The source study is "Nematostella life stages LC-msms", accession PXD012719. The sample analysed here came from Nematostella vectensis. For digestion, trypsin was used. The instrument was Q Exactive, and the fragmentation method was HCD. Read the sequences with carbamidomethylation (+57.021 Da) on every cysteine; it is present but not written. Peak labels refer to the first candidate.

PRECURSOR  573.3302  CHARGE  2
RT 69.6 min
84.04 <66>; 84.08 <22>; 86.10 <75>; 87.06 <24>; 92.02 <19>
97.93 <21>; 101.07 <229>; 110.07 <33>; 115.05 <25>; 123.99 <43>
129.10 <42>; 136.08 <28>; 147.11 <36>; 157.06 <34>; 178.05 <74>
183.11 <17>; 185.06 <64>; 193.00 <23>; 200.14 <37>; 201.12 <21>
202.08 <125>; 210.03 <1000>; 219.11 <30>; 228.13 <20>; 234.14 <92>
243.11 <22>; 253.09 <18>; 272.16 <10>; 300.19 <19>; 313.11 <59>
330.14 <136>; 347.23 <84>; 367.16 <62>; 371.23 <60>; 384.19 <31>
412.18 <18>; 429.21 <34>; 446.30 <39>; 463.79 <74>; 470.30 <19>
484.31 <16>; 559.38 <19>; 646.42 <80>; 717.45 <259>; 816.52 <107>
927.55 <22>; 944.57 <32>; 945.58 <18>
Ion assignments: {"y(7)": 717.45, "imm. Q": 101.07, "b(3)": 330.14, "b(2)": 202.08, "y(8)": 816.52, "y(2)": 234.14, "y(3)": 347.23, "y(6)": 646.42, "imm. L/I": 86.10, "y(9)-H2O^2": 463.79, "imm. Q-NH3": 84.04, "b(2)-NH3": 185.06, "internal-VASL": 371.23, "b(3)-NH3": 313.11, "y(1)-H2O": 129.10, "y(4)": 446.30, "y(1)": 147.11, "b(4)": 429.21, "imm. N": 87.06, "imm. K-NH3": 84.08, "y(9)-NH3": 927.55, "internal-SLV": 300.19, "y(5)": 559.38, "b(4)-NH3": 412.18, "internal-ASL": 272.16}
Matches: {"SNQVASLVISK": "99%"}
Calculated monoisotopic mass: 1144.6452 Da; Precursor mass error: +0.6 ppm; Backbone bonds with an ion: 9 of 10; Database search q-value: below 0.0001; Source protein: Vitellogenin (NEMVEDRAFT_v1g205229, A7S177); Measured neutral mass: 1144.646 Da; Residues the ladder does not order: S1-N2